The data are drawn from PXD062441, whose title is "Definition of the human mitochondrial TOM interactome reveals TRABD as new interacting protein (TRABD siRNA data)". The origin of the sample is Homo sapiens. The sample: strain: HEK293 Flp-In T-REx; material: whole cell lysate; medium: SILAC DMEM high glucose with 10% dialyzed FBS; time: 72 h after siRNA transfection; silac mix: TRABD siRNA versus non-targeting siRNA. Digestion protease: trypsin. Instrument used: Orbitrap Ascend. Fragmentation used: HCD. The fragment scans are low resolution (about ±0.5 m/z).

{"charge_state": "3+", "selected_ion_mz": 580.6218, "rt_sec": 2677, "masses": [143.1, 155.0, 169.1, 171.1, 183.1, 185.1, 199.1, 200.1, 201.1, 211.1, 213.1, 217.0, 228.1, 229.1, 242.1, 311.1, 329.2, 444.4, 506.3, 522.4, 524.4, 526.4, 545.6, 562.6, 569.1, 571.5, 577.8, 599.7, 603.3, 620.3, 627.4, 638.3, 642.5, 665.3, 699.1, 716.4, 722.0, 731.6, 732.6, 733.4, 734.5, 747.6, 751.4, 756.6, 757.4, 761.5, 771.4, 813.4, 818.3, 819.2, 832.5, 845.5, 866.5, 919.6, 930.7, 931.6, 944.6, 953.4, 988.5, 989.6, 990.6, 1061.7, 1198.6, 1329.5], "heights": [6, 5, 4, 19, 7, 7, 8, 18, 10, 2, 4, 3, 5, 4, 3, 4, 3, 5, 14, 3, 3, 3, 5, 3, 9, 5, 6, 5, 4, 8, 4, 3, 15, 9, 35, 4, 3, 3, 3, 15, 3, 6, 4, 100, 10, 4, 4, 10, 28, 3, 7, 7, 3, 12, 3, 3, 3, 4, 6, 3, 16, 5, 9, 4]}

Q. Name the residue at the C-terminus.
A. Lysine (K)

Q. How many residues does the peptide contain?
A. The peptide is 16 residues long.

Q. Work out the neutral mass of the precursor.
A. Neutral mass = 3 × (m/z − 1.00728) = 1738.844 Da.

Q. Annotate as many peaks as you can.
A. 155.0 (y(1) +K(+8.01)); 444.4 (y(3) +C(+57.02)E); 638.3 (y(5) +GH); 751.4 (y(6) +L); 866.5 (y(7) +D); 953.4 (y(8) +S); 1198.6 (y(11) +GST); 1329.5 (y(12) +M); 665.3 (y(12)^2+); 722.0 (y(13)^2+ +L); 771.4 (y(14)^2+ +V); 199.1 (b(2) +VV); 620.3 (y(5)-H2O); 733.4 (y(6)-H2O); 524.4 (b(5)-H2O); 171.1 (a(2)); 734.5 (y(6)-H2O M+1)

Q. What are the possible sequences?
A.
1) VVVLMGSTSDLGHC(+57.02)EK(+8.01), very strong, 99%

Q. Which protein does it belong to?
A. Bifunctional phosphoribosylaminoimidazole carboxylase/phosphoribosylaminoimidazole succinocarboxamide synthetase (PAICS, P22234), residues 268 to 283.

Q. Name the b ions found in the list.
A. b2.

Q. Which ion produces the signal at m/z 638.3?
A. The ion observed at m/z 638.3 is y(5). It represents the last 5 residues (GHCEK), charge 1+.